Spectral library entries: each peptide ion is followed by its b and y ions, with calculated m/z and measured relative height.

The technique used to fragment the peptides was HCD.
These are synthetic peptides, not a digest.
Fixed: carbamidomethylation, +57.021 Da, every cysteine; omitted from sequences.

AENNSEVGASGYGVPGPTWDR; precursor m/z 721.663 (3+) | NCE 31
175.119 : 45 [y1]
201.087 : 6 [b2]
290.146 : 3 [y2]
337.666 : 8 [y5^2]
366.177 : 2 [y6^2]
414.704 : 66 [y7^2]
476.225 : 14 [y3]
516.205 : 8 [b5]
645.247 : 6 [b6]
674.326 : 11 [y5]
731.347 : 11 [y6]
744.316 : 3 [b7]
828.400 : 100 [y7]
872.374 : 7 [b9]
927.468 : 3 [y8]
984.490 : 7 [y9]
1016.428 : 5 [b11]
1147.553 : 2 [y10]
1179.491 : 2 [b12]
1236.513 : 1 [b13]
1335.581 : 1 [b14]

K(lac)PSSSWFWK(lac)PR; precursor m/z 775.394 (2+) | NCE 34
175.119 : 100 [y1]
272.172 : 26 [y2]
298.176 : 31 [b2]
385.208 : 24 [b3]
472.240 : 6 [b4]
472.288 : 19 [y3]
658.367 : 25 [y4]
675.336 : 11 [y10^2]
805.436 : 29 [y5]
991.515 : 28 [y6]
1078.547 : 29 [y7]
1165.579 : 27 [y8]
1252.611 : 61 [y9]
1349.664 : 50 [y10]

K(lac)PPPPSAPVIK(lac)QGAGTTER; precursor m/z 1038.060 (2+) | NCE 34
175.119 : 26 [y1]
298.176 : 16 [b2]
395.229 : 40 [b3]
664.862 : 12 [y12^2]
691.337 : 12 [y7]
792.423 : 16 [y15^2]
819.396 : 16 [y8]
840.949 : 100 [y16^2]
889.476 : 54 [y17^2]
938.002 : 23 [y18^2]
1019.512 : 18 [y9]
1132.596 : 9 [y10]
1328.717 : 53 [y12]
1399.754 : 8 [y13]
1486.786 : 12 [y14]
1583.839 : 42 [y15]
1680.891 : 41 [y16]
1777.944 : 80 [y17]

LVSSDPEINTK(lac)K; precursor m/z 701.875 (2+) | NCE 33
147.113 : 6 [y1]
213.160 : 51 [b2]
300.192 : 9 [b3]
347.229 : 15 [y2]
448.277 : 12 [y3]
451.253 : 24 [y7^2]
502.251 : 4 [b5]
508.767 : 3 [y8^2]
562.320 : 28 [y4]
645.333 : 1 [y11^2]
675.404 : 18 [y5]
728.346 : 1 [b7]
804.446 : 7 [y6]
901.499 : 100 [y7]
1016.526 : 11 [y8]
1103.558 : 13 [y9]
1190.590 : 67 [y10]
1289.658 : 3 [y11]

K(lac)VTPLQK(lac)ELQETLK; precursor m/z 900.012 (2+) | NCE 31
147.113 : 38 [y1]
260.197 : 19 [y2]
300.192 : 57 [b2]
361.245 : 8 [y3]
401.239 : 100 [b3]
490.287 : 7 [y4]
498.292 : 1 [b4]
534.800 : 2 [b8^2]
591.342 : 2 [b9^2]
594.827 : 9 [y9^2]
611.376 : 1 [b5]
618.346 : 8 [y5]
655.372 : 2 [b10^2]
699.896 : 23 [y11^2]
731.430 : 16 [y6]
739.435 : 1 [b6]
750.419 : 36 [y12^2]
860.472 : 15 [y7]
939.551 : 4 [b7]
1060.589 : 30 [y8]
1188.647 : 11 [y9]
1398.784 : 44 [y11]
1499.832 : 18 [y12]